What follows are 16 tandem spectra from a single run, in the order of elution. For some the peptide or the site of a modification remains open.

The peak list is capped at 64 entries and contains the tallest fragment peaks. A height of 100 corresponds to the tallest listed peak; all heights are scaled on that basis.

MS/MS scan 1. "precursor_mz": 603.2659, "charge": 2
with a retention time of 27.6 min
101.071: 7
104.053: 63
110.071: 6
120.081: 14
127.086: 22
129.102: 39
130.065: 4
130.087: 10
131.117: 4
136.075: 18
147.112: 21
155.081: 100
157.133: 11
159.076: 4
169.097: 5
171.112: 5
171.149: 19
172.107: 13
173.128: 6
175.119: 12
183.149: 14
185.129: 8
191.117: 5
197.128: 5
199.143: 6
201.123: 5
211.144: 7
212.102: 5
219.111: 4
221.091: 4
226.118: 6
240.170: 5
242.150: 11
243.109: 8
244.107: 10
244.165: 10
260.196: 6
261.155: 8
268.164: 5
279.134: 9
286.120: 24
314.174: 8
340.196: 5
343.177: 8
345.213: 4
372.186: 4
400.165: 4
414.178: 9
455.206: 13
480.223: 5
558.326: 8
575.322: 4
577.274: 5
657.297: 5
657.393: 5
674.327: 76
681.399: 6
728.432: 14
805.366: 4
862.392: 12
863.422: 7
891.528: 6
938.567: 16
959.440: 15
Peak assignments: 147.112 y1 | 261.155 y2 | 577.274 y5 | 674.327 y6 | 805.366 y7 | 862.392 y8 | 959.440 y9 | 480.223 y9^2 | 400.165 b5 | 129.102 y1-H2O | 130.087 y1-NH3 | 372.186 y3-NH3 | 657.297 y6-NH3 | 286.120 int(GMP) | 414.178 int(PGMQ) | 101.071 imm Q | 104.053 imm M
Proposed sequence: GGMPGMPGMQNK selected as M+1
Posterior probability: 99%
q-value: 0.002 | Residues the ladder does not order: G1-M3, G8-Q10

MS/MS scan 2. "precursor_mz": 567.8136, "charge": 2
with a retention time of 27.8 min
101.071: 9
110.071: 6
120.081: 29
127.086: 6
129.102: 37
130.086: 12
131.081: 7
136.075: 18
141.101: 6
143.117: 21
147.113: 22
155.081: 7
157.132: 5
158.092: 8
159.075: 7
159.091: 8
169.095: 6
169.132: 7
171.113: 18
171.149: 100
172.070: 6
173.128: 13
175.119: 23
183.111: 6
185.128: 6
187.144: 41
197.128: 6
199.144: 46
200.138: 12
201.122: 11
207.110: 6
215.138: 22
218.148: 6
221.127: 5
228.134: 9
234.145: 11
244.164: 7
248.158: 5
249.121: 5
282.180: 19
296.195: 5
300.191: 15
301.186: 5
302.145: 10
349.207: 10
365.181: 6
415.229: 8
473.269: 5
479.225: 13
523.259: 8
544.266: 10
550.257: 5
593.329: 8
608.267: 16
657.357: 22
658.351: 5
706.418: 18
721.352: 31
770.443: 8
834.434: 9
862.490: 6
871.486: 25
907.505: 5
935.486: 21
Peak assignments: 147.113 y1 | 218.148 y2 | 365.181 y3 | 479.225 y4 | 608.267 y5 | 721.352 y6 | 834.434 y7 | 935.486 y8 | 199.144 b2 | 300.191 b3 | 129.102 y1-H2O | 130.086 y1-NH3 | 200.138 y2-H2O | 201.122 y2-NH3 | 301.186 y3-CH4SO | 415.229 y4-CH4SO | 544.266 y5-CH4SO | 657.357 y6-CH4SO | 871.486 y8-CH4SO | 282.180 b3-H2O | 171.149 a2
Proposed sequence: VVTLLENM(+15.99)AK selected as M+1
Posterior probability: 99%
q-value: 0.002 | Residues the ladder does not order: none

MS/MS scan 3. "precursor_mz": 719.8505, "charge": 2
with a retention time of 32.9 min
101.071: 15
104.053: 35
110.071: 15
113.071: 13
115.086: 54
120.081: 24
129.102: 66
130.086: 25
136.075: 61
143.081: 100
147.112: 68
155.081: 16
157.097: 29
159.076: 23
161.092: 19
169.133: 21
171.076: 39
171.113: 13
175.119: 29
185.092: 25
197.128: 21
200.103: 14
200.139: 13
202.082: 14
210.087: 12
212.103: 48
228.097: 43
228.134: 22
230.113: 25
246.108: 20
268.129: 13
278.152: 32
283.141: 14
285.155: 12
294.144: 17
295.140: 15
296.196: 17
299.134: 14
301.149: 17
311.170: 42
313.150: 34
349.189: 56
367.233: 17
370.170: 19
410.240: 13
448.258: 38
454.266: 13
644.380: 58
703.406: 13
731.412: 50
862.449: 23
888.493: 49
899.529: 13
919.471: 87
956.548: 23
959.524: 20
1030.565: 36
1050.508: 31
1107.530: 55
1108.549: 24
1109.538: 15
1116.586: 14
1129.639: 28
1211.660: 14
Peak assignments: 147.112 y1 | 278.152 y2 | 349.189 y3 | 448.258 y4 | 644.380 y6 | 731.412 y7 | 862.449 y8 | 919.471 y9 | 1050.508 y10 | 1107.530 y11 | 143.081 b2 | 230.113 b3 | 129.102 y1-H2O | 130.086 y1-NH3 | 212.103 b3-H2O | 313.150 b4-H2O | 370.170 b5-H2O | 115.086 a2 | 157.097 int(SP-CO) | 159.076 int(AS) | 169.133 int(PV-CO) | 171.113 int(VA) | 185.092 int(SP) | 197.128 int(PV) | 228.097 int(STG-H2O) | 246.108 int(STG) | 296.196 int(PVV) | 367.233 int(PVVA) | 104.053 imm M
Proposed sequence: AASTGMGMSPVVAMK selected as M+1
Posterior probability: 99%
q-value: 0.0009 | Residues the ladder does not order: P10-V11

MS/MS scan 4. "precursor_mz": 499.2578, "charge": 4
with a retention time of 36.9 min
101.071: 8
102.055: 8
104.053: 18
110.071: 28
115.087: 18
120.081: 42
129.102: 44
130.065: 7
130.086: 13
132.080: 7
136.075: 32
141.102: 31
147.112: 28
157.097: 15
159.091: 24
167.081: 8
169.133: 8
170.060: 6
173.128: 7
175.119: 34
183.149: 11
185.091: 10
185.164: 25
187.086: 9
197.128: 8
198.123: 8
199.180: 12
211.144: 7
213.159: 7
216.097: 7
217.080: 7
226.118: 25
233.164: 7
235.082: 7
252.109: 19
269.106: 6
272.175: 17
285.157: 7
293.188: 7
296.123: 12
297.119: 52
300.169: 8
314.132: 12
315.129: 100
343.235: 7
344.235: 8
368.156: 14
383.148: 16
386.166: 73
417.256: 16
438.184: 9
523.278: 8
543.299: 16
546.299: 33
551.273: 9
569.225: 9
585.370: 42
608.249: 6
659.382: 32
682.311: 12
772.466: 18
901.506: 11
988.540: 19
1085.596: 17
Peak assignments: 175.119 y1 | 417.256 y3 | 546.299 y4 | 659.382 y5 | 772.466 y6 | 901.506 y7 | 988.540 y8 | 1085.596 y9 | 543.299 y9^2 | 300.169 b2 | 551.273 b4 | 682.311 b5 | 272.175 a2 | 523.278 a4 | 296.123 int(PSE-H2O) | 314.132 int(PSE) | 383.148 int(NHM) | 438.184 int(WNH) | 569.225 int(WNHM) | 101.071 imm Q | 102.055 imm E | 104.053 imm M | 110.071 imm H | 159.091 imm W
Proposed sequence: LWNHMPQPSELLENKR selected as M+2
Posterior probability: 95%
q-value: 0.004 | Residues the ladder does not order: L1-W2, N3-H4, P6-Q7, N14-K15

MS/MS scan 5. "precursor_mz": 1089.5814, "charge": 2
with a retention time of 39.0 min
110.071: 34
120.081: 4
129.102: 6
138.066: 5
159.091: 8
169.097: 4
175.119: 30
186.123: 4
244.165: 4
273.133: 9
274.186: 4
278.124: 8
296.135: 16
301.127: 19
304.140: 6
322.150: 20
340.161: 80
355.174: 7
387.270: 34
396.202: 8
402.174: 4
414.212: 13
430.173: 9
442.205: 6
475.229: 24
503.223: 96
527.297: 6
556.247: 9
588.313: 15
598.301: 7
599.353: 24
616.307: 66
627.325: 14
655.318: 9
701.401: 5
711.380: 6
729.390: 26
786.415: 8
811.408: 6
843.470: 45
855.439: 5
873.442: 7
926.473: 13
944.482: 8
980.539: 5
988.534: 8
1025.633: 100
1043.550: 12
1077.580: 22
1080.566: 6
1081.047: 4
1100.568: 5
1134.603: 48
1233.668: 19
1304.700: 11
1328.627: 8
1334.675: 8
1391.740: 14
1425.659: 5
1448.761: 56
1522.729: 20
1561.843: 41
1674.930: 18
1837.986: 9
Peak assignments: 175.119 y1 | 274.186 y2 | 387.270 y3 | 599.353 y5 | 843.470 y7 | 1077.580 y9 | 1134.603 y10 | 1233.668 y11 | 1304.700 y12 | 1391.740 y13 | 1448.761 y14 | 1561.843 y15 | 1674.930 y16 | 1837.986 y17 | 340.161 b3 | 503.223 b4 | 616.307 b5 | 729.390 b6 | 786.415 b7 | 873.442 b8 | 944.482 b9 | 1043.550 b10 | 1100.568 b11 | 1334.675 b13 | 322.150 b3-H2O | 598.301 b5-H2O | 711.380 b6-H2O | 855.439 b8-H2O | 926.473 b9-H2O | 475.229 a4 | 588.313 a5 | 701.401 a6 | 1080.566 precursor-NH3^2 | 273.133 int(HY-CO) | 301.127 int(HY) | 402.174 int(THY) | 414.212 int(HYI) | 527.297 int(HYII) | 110.071 imm H | 120.081 imm F
Proposed sequence: TTHYIIGSAVGPHPFPDIVR selected as M+1
Posterior probability: 99%
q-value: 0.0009 | Residues the ladder does not order: T1-H3, P12-H13, P14-F15, P16-D17

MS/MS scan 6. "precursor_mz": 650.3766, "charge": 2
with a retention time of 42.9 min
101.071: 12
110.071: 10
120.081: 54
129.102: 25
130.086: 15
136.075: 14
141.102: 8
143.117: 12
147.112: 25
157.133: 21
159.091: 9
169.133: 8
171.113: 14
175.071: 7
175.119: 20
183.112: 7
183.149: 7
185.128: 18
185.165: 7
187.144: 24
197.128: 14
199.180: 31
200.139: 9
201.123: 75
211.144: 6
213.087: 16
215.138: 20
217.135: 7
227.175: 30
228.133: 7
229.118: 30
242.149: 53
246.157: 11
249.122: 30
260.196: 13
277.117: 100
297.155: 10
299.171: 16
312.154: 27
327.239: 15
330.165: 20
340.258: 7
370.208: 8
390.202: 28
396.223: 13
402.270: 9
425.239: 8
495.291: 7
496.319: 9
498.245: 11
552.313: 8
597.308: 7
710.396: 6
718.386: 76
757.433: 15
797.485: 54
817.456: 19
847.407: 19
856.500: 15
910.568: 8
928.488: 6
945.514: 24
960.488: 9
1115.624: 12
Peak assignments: 147.112 y1 | 260.196 y2 | 496.319 y4 | 757.433 y6 | 856.500 y7 | 229.118 b2 | 330.165 b3 | 129.102 y1-H2O | 130.086 y1-NH3 | 312.154 b3-H2O | 425.239 b4-H2O | 201.123 a2 | 498.245 int(VNFH) | 110.071 imm H | 120.081 imm F
Proposed sequence: DLTLVNFHVLK selected as M+1
Posterior probability: 99%
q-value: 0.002 | Residues the ladder does not order: D1-L2, N6-F7, H8-V9

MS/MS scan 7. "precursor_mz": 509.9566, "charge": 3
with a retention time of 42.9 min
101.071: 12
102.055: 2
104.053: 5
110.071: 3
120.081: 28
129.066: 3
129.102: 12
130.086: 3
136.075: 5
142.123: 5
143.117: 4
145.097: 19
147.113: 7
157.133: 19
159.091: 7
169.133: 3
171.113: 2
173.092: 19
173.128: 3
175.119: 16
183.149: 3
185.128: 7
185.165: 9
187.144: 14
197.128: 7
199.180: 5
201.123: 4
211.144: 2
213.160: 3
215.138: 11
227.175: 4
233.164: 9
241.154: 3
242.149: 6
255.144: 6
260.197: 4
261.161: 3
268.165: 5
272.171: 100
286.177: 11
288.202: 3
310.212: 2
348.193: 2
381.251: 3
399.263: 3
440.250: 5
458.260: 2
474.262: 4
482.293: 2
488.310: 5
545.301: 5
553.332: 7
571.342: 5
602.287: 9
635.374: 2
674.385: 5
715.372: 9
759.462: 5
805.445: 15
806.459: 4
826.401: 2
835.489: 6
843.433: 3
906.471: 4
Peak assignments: 175.119 y1 | 272.171 y2 | 602.287 y5 | 715.372 y6 | 843.433 y7 | 173.092 b2 | 286.177 b3 | 399.263 b4 | 571.342 b6 | 255.144 y2-NH3 | 826.401 y7-NH3 | 268.165 b3-H2O | 381.251 b4-H2O | 482.293 b5-H2O | 553.332 b6-H2O | 145.097 a2 | 157.133 int(AL-CO) | 185.128 int(AL) | 187.144 int(LT-CO) | 197.128 int(LT-H2O) | 199.180 int(LL-CO) | 215.138 int(LT) | 227.175 int(LL) | 242.149 int(LQ) | 101.071 imm Q
Proposed sequence: TALLTALQLTNDPR selected as M+1
Posterior probability: 99%
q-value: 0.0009 | Residues the ladder does not order: T1-A2, T5-A6, T10-D12

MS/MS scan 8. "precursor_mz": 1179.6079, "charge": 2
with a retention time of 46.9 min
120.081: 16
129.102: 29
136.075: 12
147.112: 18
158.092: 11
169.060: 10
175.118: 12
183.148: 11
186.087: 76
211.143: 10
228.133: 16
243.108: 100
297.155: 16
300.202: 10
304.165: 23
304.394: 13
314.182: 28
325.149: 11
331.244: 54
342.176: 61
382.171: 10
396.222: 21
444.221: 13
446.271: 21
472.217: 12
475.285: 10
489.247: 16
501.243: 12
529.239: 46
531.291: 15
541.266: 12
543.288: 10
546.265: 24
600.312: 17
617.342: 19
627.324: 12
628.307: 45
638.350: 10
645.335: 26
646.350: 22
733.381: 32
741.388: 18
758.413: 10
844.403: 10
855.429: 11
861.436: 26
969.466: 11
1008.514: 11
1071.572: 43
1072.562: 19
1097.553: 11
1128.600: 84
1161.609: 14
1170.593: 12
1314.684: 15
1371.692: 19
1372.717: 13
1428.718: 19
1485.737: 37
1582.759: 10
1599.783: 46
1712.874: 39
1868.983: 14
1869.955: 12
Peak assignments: 147.112 y1 | 1071.572 y9 | 1128.600 y10 | 1314.684 y11 | 1371.692 y12 | 1428.718 y13 | 1485.737 y14 | 1599.783 y15 | 1712.874 y16 | 1868.983 y18 | 1008.514 y19^2 | 186.087 b2 | 243.108 b3 | 342.176 b4 | 489.247 b5 | 546.265 b6 | 645.335 b7 | 758.413 b8 | 129.102 y1-H2O | 600.312 y5-H2O | 1582.759 y15-NH3 | 169.060 b2-NH3 | 325.149 b4-NH3 | 472.217 b5-NH3 | 529.239 b6-NH3 | 627.324 b7-H2O | 628.307 b7-NH3 | 741.388 b8-NH3 | 855.429 b9-NH3 | 969.466 b11-NH3 | 861.436 b18-H2O^2 | 1097.553 b22-NH3^2 | 158.092 a2 | 314.182 a4 | 1170.593 precursor-NH3^2 | 183.148 int(PI-CO) | 211.143 int(PI) | 228.133 int(LN) | 304.165 int(GVF) | 444.221 int(RSAE) | 120.081 imm F
Proposed sequence: NAGVFGVLNGGGWGPIRSAEDRK selected as M+1
Posterior probability: 99%
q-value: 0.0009 | Residues the ladder does not order: N1-A2, P15-R22

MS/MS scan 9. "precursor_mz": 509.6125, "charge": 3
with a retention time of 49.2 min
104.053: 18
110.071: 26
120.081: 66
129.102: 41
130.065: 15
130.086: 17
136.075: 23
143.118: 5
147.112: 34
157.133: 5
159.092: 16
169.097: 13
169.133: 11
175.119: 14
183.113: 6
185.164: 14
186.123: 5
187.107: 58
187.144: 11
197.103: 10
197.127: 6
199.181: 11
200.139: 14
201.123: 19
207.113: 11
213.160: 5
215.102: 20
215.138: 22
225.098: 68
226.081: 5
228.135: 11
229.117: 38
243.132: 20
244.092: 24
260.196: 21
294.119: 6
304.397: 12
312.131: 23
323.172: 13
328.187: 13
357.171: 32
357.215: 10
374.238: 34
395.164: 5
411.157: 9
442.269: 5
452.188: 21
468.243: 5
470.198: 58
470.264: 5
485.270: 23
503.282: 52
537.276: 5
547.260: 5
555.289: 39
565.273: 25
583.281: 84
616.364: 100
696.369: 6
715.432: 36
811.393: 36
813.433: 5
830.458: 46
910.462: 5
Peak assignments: 147.112 y1 | 260.196 y2 | 374.238 y3 | 503.282 y4 | 616.364 y5 | 715.432 y6 | 830.458 y7 | 225.098 b2 | 312.131 b3 | 470.198 b5 | 583.281 b6 | 696.369 b7 | 811.393 b8 | 910.462 b9 | 129.102 y1-H2O | 130.086 y1-NH3 | 357.215 y3-NH3 | 485.270 y4-H2O | 813.433 y7-NH3 | 294.119 b3-H2O | 395.164 b4-H2O | 452.188 b5-H2O | 565.273 b6-H2O | 197.103 a2 | 555.289 a6 | 185.164 int(VL-CO) | 187.107 int(DV-CO) | 200.139 int(NL-CO) | 201.123 int(LD-CO) | 213.160 int(VL) | 215.102 int(DV) | 215.138 int(LE-CO) | 226.081 int(EN-H2O) | 228.135 int(NL) | 229.117 int(LD) | 243.132 int(LE) | 244.092 int(EN) | 328.187 int(LDV) | 110.071 imm H
Proposed sequence: SHSTGILDVLENLK selected as M+1
Posterior probability: 99%
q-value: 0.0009 | Residues the ladder does not order: S1-H2, T4-G5

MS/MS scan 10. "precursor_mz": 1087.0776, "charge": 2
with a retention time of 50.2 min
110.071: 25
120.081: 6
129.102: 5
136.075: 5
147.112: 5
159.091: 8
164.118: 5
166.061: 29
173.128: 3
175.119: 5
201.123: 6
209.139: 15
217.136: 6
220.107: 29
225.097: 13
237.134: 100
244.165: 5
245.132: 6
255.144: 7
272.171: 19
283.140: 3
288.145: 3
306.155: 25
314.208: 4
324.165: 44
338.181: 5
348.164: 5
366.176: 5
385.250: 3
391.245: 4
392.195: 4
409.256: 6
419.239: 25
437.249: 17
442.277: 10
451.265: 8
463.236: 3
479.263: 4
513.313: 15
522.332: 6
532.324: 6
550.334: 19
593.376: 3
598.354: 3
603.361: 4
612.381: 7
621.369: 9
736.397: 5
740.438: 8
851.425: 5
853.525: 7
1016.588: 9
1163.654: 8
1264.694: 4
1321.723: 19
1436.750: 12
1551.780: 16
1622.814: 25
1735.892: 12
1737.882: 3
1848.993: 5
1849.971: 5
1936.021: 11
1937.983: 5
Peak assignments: 175.119 y1 | 272.171 y2 | 442.277 y4 | 513.313 y5 | 612.381 y6 | 740.438 y7 | 853.525 y8 | 1016.588 y9 | 1163.654 y10 | 1264.694 y11 | 1321.723 y12 | 1436.750 y13 | 1551.780 y14 | 1622.814 y15 | 1735.892 y16 | 1848.993 y17 | 1936.021 y18 | 237.134 b2 | 324.165 b3 | 437.249 b4 | 550.334 b5 | 621.369 b6 | 736.397 b7 | 851.425 b8 | 255.144 y2-NH3 | 306.155 b3-H2O | 419.239 b4-H2O | 532.324 b5-H2O | 603.361 b6-H2O | 209.139 a2 | 409.256 a4 | 593.376 a6 | 173.128 int(SL-CO) | 201.123 int(SL) | 225.097 int(HS) | 314.208 int(SLL) | 338.181 int(HSL) | 451.265 int(HSLL) | 110.071 imm H | 120.081 imm F | 136.075 imm Y
Proposed sequence: VHSLLADDGTFYLQVAGLPR selected as M+1
Posterior probability: 99%
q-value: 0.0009 | Residues the ladder does not order: V1-H2, G17-L18

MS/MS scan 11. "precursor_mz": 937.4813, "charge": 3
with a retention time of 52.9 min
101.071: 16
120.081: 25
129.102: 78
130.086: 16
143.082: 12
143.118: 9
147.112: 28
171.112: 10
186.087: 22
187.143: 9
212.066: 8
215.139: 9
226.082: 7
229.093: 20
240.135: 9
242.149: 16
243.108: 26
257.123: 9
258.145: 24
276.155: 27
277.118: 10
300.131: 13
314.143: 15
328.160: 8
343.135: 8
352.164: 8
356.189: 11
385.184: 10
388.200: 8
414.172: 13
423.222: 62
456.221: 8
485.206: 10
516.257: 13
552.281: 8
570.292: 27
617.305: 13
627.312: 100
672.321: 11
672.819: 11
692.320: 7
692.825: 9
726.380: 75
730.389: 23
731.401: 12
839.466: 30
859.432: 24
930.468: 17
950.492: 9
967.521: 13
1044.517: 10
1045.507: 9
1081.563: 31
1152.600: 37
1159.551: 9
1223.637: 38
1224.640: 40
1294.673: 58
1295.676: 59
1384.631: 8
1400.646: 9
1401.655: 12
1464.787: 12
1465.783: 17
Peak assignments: 147.112 y1 | 276.155 y2 | 423.222 y3 | 570.292 y4 | 627.312 y5 | 726.380 y6 | 839.466 y7 | 967.521 y8 | 1081.563 y9 | 1152.600 y10 | 1223.637 y11 | 1294.673 y12 | 1464.787 y14 | 388.200 b4 | 516.257 b5 | 617.305 b6 | 730.389 b7 | 859.432 b8 | 930.468 b9 | 1044.517 b10 | 672.321 b13^2 | 1400.646 b14 | 129.102 y1-H2O | 130.086 y1-NH3 | 258.145 y2-H2O | 552.281 y4-H2O | 950.492 y8-NH3 | 692.320 b14-NH3^2 | 143.082 int(AA) | 143.118 int(GI-CO) | 171.112 int(GI) | 186.087 int(AN) | 187.143 int(TI-CO) | 215.139 int(TI) | 229.093 int(NN) | 242.149 int(QI) | 243.108 int(NQ) | 257.123 int(GAQ) | 277.118 int(FE) | 300.131 int(ANN) | 314.143 int(ANQ) | 328.160 int(AAAN) | 343.135 int(NNN) | 352.164 int(GFF) | 356.189 int(NQI) | 385.184 int(AANQ) | 414.172 int(ANNN) | 101.071 imm Q | 120.081 imm F | 672.819 b13^2+i | 692.825 b14-NH3^2+i | 1224.640 y11+i | 1295.676 y12+i | 1401.655 b14+i | 1465.783 y14+i
Proposed sequence: KMGAQTIEANNNAGIAAANQIVGFFEK selected as M+3
Posterior probability: 95%
Residues the ladder does not order: K1-A4, N11-A13

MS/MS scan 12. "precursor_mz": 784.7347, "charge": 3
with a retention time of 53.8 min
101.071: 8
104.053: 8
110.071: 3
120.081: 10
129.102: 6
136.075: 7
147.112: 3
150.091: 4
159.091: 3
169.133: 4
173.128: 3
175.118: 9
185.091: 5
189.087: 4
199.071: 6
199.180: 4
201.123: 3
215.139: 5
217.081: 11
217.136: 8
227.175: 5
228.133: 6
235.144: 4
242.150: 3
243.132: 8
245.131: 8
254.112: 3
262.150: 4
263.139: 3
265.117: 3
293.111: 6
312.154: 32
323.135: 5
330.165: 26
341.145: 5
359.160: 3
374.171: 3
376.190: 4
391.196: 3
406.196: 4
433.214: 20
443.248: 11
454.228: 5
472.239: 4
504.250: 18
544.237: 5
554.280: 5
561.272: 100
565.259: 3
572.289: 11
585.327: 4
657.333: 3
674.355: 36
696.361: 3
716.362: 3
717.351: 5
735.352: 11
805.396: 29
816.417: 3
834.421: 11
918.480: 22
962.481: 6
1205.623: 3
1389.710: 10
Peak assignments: 175.118 y1 | 262.150 y2 | 376.190 y3 | 433.214 y4 | 504.250 y5 | 561.272 y6 | 674.355 y7 | 805.396 y8 | 918.480 y9 | 1205.623 y12 | 1389.710 y14 | 217.081 b2 | 330.165 b3 | 443.248 b4 | 572.289 b5 | 735.352 b6 | 834.421 b7 | 962.481 b8 | 657.333 y7-NH3 | 199.071 b2-H2O | 312.154 b3-H2O | 554.280 b5-H2O | 816.417 b7-H2O | 189.087 a2 | 173.128 int(SI-CO) | 185.091 int(PS) | 199.180 int(LL-CO) | 201.123 int(SI) | 215.139 int(TL) | 217.136 int(LM-CO) | 227.175 int(LL) | 228.133 int(VQ) | 235.144 int(YV-CO) | 242.150 int(LGA) | 243.132 int(LE) | 245.131 int(LM) | 263.139 int(YV) | 265.117 int(EY-CO) | 293.111 int(EY) | 391.196 int(YVQ) | 406.196 int(LEY) | 472.239 int(PSSSI) | 101.071 imm Q | 104.053 imm M | 136.075 imm Y
Proposed sequence: DTLLEYVQPSSSILMLGAGNSR selected as M+1
Posterior probability: 99%
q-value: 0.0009 | Residues the ladder does not order: D1-T2, P9-S10, S11-I13

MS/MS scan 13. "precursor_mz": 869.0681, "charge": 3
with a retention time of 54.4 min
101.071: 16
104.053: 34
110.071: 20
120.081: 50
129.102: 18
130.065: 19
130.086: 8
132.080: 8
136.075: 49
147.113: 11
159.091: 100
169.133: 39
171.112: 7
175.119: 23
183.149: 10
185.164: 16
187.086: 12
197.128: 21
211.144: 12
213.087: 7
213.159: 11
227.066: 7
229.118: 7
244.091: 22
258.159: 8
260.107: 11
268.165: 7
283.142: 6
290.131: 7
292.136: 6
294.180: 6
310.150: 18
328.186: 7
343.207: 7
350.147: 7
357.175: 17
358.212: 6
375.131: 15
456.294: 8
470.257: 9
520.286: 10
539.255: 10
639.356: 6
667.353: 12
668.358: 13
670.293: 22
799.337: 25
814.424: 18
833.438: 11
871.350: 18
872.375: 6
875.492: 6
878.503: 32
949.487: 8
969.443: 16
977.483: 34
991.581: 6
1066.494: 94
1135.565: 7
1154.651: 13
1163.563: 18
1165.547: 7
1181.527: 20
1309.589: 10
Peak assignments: 175.119 y1 | 670.293 y5 | 799.337 y6 | 969.443 y8 | 1066.494 y9 | 1181.527 y10 | 1309.589 y11 | 310.150 b3 | 520.286 b5 | 667.353 b6 | 814.424 b7 | 977.483 b8 | 1163.563 b9 | 292.136 b3-H2O | 639.356 a6 | 949.487 a8 | 1135.565 a9 | 169.133 int(PV-CO) | 171.112 int(VA) | 183.149 int(PL-CO) | 197.128 int(PV) | 211.144 int(PL) | 213.087 int(DP) | 244.091 int(QD) | 260.107 int(MQ) | 268.165 int(PVA) | 350.147 int(YW) | 358.212 int(PLF) | 375.131 int(MQD) | 101.071 imm Q | 104.053 imm M | 110.071 imm H | 120.081 imm F | 136.075 imm Y | 159.091 imm W | 668.358 b6+i
Proposed sequence: ATHPLFFYWMQDPVAEM(+15.99)NAYR selected as M+2
Posterior probability: 99%
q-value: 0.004 | Residues the ladder does not order: A1-H3, P4-L5, V14-A15, M17-Y20

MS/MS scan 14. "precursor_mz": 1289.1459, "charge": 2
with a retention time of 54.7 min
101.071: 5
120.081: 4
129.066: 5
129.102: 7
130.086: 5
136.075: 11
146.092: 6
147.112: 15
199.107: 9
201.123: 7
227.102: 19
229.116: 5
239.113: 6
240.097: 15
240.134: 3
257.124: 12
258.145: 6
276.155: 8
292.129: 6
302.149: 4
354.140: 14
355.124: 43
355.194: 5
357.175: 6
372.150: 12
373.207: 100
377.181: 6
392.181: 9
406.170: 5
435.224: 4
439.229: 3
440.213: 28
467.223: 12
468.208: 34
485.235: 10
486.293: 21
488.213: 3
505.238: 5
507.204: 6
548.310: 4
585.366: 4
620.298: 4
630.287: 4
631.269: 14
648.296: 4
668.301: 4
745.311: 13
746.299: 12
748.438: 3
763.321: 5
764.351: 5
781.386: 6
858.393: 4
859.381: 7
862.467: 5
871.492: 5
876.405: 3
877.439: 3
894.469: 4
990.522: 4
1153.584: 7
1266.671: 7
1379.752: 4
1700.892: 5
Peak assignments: 147.112 y1 | 276.155 y2 | 373.207 y3 | 486.293 y4 | 585.366 y5 | 862.467 y7 | 990.522 y8 | 1153.584 y9 | 1266.671 y10 | 1379.752 y11 | 1700.892 y14 | 257.124 b2 | 372.150 b3 | 485.235 b4 | 648.296 b5 | 763.321 b6 | 876.405 b7 | 129.102 y1-H2O | 130.086 y1-NH3 | 258.145 y2-H2O | 355.194 y3-H2O | 239.113 b2-H2O | 240.097 b2-NH3 | 354.140 b3-H2O | 355.124 b3-NH3 | 467.223 b4-H2O | 468.208 b4-NH3 | 630.287 b5-H2O | 631.269 b5-NH3 | 745.311 b6-H2O | 746.299 b6-NH3 | 858.393 b7-H2O | 859.381 b7-NH3 | 101.071 a1 | 620.298 a5 | 199.107 int(PE-CO) | 201.123 int(IS) | 227.102 int(PE) | 229.116 int(DL) | 292.129 int(YQ) | 357.175 int(QDL) | 377.181 int(NYV) | 392.181 int(DLY) | 406.170 int(YQN) | 435.224 int(ISAY) | 505.238 int(QNYV) | 507.204 int(DLYD) | 136.075 imm Y
Proposed sequence: QQDLYDISAYILYQNYVIPEK selected as M+1
Posterior probability: 99%
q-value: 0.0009 | Residues the ladder does not order: S8-Y10, N15-Y16

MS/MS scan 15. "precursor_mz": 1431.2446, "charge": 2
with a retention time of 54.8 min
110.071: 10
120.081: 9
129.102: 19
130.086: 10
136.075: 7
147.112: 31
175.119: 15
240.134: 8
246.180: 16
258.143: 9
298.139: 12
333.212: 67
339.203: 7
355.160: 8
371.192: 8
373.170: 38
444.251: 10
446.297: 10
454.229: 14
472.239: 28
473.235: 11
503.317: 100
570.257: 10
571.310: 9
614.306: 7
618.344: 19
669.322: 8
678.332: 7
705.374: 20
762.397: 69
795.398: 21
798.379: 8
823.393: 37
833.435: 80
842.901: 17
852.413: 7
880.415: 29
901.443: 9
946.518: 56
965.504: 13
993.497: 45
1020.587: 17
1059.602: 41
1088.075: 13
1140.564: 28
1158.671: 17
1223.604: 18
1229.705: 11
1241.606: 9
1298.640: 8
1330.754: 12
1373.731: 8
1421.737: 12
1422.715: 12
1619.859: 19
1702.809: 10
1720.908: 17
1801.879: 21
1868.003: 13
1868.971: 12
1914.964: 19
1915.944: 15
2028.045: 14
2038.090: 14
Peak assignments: 147.112 y1 | 246.180 y2 | 333.212 y3 | 446.297 y4 | 503.317 y5 | 618.344 y6 | 373.170 b4 | 472.239 b5 | 571.310 b6 | 823.393 b16^2 | 129.102 y1-H2O | 130.086 y1-NH3 | 298.139 b3-H2O | 355.160 b4-H2O | 454.229 b5-H2O | 240.134 int(TVG-H2O) | 258.143 int(TVG) | 110.071 imm H | 120.081 imm F
Proposed sequence: DTVGVVEHGLFTGMTTAVIIAGADGISVK selected as M+3
Posterior probability: 90%
Residues the ladder does not order: D1-G4, E7-T16, A17-A23

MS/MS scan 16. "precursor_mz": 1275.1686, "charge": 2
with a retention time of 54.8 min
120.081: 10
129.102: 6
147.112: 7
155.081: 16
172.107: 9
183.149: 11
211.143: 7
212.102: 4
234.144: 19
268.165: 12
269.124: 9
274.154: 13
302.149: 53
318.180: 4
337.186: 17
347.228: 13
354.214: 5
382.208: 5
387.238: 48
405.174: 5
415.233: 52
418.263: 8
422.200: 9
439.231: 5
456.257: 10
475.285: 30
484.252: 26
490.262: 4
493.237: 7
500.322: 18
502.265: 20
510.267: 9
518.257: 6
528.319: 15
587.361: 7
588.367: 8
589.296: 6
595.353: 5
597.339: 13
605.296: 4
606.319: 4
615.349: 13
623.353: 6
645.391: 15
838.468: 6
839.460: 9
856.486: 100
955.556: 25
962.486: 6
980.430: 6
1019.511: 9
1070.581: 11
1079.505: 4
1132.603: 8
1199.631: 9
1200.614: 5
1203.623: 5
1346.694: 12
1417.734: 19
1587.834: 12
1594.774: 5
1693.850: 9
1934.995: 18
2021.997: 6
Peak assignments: none
Proposed sequence: not identified

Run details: The biological material was derived from Prorocentrum donghaiense. The sample: material: cells (field phytoplankton); setting: coastal sea, dinoflagellate bloom area; extract: tryptic peptides, high-pH reversed-phase fraction. Digested with trypsin. Measured on Q Exactive HF (HCD).